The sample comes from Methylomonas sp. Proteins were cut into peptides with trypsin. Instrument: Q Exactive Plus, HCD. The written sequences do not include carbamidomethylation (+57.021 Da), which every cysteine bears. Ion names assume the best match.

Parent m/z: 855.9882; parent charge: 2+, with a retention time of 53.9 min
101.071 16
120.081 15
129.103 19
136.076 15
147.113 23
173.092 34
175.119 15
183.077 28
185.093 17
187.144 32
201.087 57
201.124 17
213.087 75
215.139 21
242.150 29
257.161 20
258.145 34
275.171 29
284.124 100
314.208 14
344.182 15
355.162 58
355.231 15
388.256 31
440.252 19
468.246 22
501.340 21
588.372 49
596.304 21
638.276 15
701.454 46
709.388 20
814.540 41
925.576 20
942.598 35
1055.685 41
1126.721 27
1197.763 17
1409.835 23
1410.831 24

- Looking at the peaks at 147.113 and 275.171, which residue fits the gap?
  The residue mass of glutamine (Q) is 128.059, which matches the gap of 128.058.

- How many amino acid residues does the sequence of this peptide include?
  16 residues long.

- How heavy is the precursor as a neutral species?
  That works out to 1709.962 Da: (m/z − 1.00728) × 2.

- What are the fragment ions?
  y(1) (147.113), y(2) (275.171), y(3) (388.256), y(4) (501.340), y(5) (588.372), y(6) (701.454), y(7) (814.540), y(8) (942.598), y(9) (1055.685), y(10) (1126.721), y(11) (1197.763), y(13) (1409.835), b(2) (201.087), y(1)-H2O (129.103), y(2)-H2O (257.161), y(2)-NH3 (258.145), y(8)-NH3 (925.576), b(2)-H2O (183.077), b(3)-H2O (284.124), b(7)-H2O (638.276), a(2) (173.092), internal PD-CO (185.093), internal LS (201.124), internal PD (213.087), internal LQ (242.150), internal LLS (314.208), internal PDAA (355.162), internal PDAAL (468.246), internal PDAALQ (596.304), immonium Q (101.071), y(13) iso1 (1410.831)

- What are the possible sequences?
  EATPDAALQLLSLLQK
Probability correct: 0.99

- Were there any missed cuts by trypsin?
  None were missed.